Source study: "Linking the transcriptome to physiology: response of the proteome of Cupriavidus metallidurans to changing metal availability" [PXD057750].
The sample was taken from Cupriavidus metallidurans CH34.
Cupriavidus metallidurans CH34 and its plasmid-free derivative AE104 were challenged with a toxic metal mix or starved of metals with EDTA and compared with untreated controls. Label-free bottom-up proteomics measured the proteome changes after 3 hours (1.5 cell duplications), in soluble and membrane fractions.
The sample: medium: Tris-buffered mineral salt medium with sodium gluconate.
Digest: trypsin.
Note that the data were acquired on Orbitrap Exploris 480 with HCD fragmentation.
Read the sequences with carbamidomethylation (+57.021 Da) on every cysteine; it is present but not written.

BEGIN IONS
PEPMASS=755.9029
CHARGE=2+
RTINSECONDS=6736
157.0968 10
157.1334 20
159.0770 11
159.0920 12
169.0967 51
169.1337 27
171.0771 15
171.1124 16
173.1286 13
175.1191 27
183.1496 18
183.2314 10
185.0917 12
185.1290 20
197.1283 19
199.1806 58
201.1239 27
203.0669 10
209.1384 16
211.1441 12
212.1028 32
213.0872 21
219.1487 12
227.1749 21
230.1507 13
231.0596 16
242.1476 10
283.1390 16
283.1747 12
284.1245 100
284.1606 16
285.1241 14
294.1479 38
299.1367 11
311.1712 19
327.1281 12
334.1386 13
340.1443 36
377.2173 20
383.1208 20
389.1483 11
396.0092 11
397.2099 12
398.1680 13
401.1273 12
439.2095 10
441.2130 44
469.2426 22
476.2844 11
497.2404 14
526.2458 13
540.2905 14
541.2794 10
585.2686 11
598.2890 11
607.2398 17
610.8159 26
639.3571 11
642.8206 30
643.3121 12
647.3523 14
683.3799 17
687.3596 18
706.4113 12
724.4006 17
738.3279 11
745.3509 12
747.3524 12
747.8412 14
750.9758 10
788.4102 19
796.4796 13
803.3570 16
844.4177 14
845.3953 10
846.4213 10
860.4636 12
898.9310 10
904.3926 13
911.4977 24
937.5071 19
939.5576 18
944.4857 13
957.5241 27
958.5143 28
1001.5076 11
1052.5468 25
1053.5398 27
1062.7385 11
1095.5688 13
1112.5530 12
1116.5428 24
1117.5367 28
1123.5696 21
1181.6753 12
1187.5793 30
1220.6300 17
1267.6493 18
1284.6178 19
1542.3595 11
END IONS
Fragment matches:
y2	294.1479
y3	441.2130
y4	540.2905
y5	687.3596
y6	788.4102
y8	944.4857
y9	1001.5076
y10	1116.5428
y11	1187.5793
y12	1284.6178
y12++	642.8206
b2	227.1749
y2-CH4SO	230.1507
y3-CH4SO	377.2173
y4-CH4SO	476.2844
y6-CH4SO	724.4006
y10-CH4SO	1052.5468
y12-CH4SO	1220.6300
y12-CH4SO++	610.8159
a2	199.1806
y10 iso1	1117.5367
Rank 1: LLPADGGVTFVFM[Oxidation]K
Confidence in the match: 99%
Other possibilities: none close
Elemental formula: C71H111N15O19S; Precursor mass error: +0.7 ppm; Share of listed intensity explained: 27%; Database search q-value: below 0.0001; From protein: Gluconokinase (gntK, Q1LPJ4); Residues: 90-103; Order not fixed by the main ion series: G7-V8, M13-K14